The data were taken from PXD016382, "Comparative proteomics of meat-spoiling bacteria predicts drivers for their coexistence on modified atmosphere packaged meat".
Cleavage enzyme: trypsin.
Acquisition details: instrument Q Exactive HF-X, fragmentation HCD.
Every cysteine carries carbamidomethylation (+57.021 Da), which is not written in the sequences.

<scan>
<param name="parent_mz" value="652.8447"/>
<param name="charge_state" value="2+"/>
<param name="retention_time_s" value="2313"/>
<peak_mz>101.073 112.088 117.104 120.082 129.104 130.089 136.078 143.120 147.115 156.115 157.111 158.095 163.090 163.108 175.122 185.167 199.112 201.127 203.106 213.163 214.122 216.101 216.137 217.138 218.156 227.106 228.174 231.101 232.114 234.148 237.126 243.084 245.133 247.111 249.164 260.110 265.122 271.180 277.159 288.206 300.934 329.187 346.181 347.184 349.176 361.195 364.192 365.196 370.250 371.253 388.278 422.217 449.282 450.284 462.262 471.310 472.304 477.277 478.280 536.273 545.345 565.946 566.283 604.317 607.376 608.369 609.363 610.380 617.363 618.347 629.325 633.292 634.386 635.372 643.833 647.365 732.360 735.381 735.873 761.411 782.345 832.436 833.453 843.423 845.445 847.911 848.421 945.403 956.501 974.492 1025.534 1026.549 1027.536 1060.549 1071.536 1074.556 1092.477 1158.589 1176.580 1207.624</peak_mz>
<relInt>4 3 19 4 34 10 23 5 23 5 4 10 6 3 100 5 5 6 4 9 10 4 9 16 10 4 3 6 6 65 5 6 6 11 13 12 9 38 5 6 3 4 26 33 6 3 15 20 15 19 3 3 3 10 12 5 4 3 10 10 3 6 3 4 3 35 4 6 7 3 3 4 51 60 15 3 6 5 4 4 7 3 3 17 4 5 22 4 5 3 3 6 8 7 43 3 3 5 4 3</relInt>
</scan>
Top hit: PFNNRVDLDSK
Conf.: 99%
Monoisotopic mass: 1303.6521 Da
Error: +17.4 ppm
Share of listed intensity explained: 27%
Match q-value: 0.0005
Peptide ends: one end was not made by the enzyme
Residues whose order the peaks leave open: N3-R5, V6-D7
Marked peaks: 112.09 is imm R-NH3; 120.08 is imm F; 129.10 is y1-H2O; 130.09 is y1-NH3; 147.12 is y1; 216.14 is y2-H2O; 217.14 is a2; 234.15 is y2; 245.13 is b2; 349.18 is y3; 422.22 is b7++; 462.26 is y4; 536.27 is b9++; 604.32 is y10++; 629.33 is b5; 643.83 is parent-H2O++; 843.42 is b7; 956.50 is b8; 1060.55 is y9; 1071.54 is b9; 1207.62 is y10